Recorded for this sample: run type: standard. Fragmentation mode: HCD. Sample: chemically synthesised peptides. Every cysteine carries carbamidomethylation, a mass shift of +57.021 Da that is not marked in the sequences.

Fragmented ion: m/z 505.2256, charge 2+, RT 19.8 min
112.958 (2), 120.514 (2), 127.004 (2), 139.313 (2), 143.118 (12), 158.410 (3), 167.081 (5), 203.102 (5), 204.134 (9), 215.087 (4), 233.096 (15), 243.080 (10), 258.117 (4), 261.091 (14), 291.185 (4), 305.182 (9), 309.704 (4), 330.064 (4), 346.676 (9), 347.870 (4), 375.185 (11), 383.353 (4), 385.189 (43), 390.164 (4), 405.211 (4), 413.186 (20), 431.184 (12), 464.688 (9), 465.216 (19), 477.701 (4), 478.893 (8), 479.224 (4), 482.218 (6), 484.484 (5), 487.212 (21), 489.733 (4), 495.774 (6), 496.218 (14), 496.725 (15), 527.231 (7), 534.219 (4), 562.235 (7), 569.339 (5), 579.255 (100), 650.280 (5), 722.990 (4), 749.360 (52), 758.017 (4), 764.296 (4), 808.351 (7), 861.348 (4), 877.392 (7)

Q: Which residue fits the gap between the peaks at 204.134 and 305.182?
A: The residue matching the gap of 101.048 is threonine (T), residue mass 101.048.

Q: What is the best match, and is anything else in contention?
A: EMGINCTGK - firm

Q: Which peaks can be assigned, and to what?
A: y5 579.255 | y7 749.360 | b4-H2O 413.186 | y4 465.216 | a2 233.096 | precursor-H2O++ isotope 496.725 | b2 261.091 | precursor-H2O++ 496.218 | y7++ 375.185 | b2-H2O 243.080 | y2 204.134 | y6++ 346.676 | y3 305.182 | b5-H2O 527.231 | y5-NH3 562.235

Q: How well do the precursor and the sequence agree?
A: Compared with the calculated m/z (505.2257), the error amounts to -0.2 ppm.

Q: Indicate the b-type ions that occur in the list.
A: b2.